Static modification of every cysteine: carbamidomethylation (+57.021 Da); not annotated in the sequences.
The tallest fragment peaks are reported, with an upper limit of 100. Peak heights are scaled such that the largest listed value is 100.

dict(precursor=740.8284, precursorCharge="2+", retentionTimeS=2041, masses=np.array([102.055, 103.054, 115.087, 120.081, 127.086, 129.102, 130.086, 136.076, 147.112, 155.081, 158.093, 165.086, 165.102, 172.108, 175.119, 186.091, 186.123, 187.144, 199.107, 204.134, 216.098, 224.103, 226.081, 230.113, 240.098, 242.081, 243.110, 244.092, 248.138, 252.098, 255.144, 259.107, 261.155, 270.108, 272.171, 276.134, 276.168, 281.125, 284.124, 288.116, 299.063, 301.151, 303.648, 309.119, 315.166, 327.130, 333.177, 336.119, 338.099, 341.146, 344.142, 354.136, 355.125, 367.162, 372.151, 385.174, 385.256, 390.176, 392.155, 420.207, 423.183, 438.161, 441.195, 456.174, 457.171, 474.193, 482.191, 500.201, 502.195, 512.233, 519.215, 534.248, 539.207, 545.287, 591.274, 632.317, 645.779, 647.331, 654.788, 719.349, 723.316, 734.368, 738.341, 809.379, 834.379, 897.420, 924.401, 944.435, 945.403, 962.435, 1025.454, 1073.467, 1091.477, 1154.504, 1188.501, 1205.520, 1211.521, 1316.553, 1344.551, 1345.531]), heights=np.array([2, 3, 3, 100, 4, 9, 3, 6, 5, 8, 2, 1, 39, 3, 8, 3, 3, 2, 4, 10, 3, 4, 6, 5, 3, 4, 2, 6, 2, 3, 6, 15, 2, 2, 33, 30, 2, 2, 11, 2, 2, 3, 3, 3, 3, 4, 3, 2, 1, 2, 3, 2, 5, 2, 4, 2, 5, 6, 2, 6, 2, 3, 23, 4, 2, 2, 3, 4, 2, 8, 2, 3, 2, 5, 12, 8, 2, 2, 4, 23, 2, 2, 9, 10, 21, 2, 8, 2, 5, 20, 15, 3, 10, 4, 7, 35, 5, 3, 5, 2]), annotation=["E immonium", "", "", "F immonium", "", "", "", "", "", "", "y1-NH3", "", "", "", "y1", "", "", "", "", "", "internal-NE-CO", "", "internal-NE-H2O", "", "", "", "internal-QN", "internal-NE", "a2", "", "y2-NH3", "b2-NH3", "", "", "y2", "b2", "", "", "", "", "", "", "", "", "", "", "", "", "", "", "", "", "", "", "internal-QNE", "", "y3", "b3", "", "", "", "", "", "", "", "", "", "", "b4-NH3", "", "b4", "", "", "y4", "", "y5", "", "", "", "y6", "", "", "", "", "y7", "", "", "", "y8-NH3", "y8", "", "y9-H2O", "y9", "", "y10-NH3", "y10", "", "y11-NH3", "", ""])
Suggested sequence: FQNEQDSSCLPR (confident)
Elemental formula: C60H93N19O23S; Calculated mass: 1479.6412 Da; Error: +0.7 ppm; Backbone bonds with an ion: 10 of 11; Precursor neutral mass: 1479.642 Da
Probably mixed in: DGPGETDAFGNSEGK, charge 2, m/z 740.82; its peaks: y1 at 147.112, y2 at 204.134, b3 at 270.108, b4 at 327.130, y3 at 333.177, y4 at 420.207, b5 at 456.174, y5 at 534.248, y6 at 591.274, y7 at 738.341, y8 at 809.379, y9 at 924.401, y10 at 1025.454, y12 at 1211.521

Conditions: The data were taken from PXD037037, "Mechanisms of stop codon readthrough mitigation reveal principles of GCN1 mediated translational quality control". Species listed for the study: Caenorhabditis elegans and Homo sapiens. Worm lysates were used for GFP-Trap or UV-crosslinked biotinylated-probe mRNA pull-down. Bound proteins were digested on-bead with the iST kit (trypsin) and measured label-free on a Q Exactive HF. Digestion: trypsin. Fragmentation was carried out by HCD, with Q Exactive HF as the instrument.